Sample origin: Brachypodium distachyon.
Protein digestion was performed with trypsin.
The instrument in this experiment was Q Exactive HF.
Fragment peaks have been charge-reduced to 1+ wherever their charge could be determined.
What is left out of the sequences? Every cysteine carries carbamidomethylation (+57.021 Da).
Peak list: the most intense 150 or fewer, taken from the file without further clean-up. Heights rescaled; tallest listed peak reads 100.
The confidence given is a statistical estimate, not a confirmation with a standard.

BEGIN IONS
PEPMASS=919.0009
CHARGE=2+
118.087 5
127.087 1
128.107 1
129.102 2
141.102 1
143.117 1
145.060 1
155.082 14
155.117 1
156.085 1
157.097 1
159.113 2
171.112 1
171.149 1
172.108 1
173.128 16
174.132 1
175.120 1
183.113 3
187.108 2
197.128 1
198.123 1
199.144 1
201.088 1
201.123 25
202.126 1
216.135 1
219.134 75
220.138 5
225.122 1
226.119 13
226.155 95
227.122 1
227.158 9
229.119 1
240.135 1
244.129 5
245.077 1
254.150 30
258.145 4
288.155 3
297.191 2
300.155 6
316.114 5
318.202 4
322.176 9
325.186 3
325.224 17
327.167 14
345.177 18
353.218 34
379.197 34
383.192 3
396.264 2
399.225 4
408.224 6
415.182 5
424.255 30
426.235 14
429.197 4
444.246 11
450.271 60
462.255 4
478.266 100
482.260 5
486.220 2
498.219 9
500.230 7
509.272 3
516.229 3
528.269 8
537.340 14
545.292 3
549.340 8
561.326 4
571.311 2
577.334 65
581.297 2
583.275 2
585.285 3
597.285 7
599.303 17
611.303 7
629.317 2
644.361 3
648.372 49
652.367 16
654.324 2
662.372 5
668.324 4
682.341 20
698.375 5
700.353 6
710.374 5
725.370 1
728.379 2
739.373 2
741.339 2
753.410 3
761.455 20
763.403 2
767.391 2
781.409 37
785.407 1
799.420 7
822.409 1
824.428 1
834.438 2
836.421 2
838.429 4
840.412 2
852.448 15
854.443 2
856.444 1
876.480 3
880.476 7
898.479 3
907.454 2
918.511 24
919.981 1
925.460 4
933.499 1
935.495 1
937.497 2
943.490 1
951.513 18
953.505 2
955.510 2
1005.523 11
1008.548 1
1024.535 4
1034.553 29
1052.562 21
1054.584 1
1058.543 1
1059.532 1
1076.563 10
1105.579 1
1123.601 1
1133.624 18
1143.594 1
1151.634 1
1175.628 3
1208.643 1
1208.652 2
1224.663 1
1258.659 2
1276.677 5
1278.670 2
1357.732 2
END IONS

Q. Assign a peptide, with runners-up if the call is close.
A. (-17.03)-QLPGVVALDEAVTVGSVTV
Est. probability: 0.99
Close rivals: none close

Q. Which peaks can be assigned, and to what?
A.
y1: 118.09
a2: 197.13
y2-H2O: 201.12
y2-H2O M+1: 202.13
y2: 219.13
y2 M+1: 220.14
b2: 225.12
internal VGS-H2O: 226.12
internal VGS-H2O M+1: 227.12
internal TVG-H2O: 240.14
internal VGS: 244.13
internal PGV: 254.15
internal TVG: 258.15
internal SVT: 288.16
internal ALD: 300.16
internal DEA: 316.11
y3: 318.20
b3: 322.18
internal TVGS: 345.18
internal PGVV: 353.22
b4: 379.20
internal VALD: 399.23
internal DEAV: 415.18
internal PGVVA: 424.26
internal ALDE: 429.20
y5-H2O: 444.25
a5: 450.27
y5: 462.26
b5: 478.27
internal PGVVAL: 537.34
a6: 549.34
y6: 561.33
b6: 577.33
y7-H2O: 644.36
b7: 648.37
y7: 662.37
b8: 761.46
b9: 876.48
b10: 1005.52
b11-H2O: 1058.54
b11-NH3: 1059.53
b11: 1076.56
b12: 1175.63
b13-H2O: 1258.66
b13: 1276.68
b14-H2O: 1357.73

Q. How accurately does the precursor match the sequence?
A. By calculation the m/z is 919.0013, which means an error of -0.4 ppm.

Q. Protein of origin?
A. Phosphoglycerate kinase (LOC100831948, I1HI26), residues 464 to 482.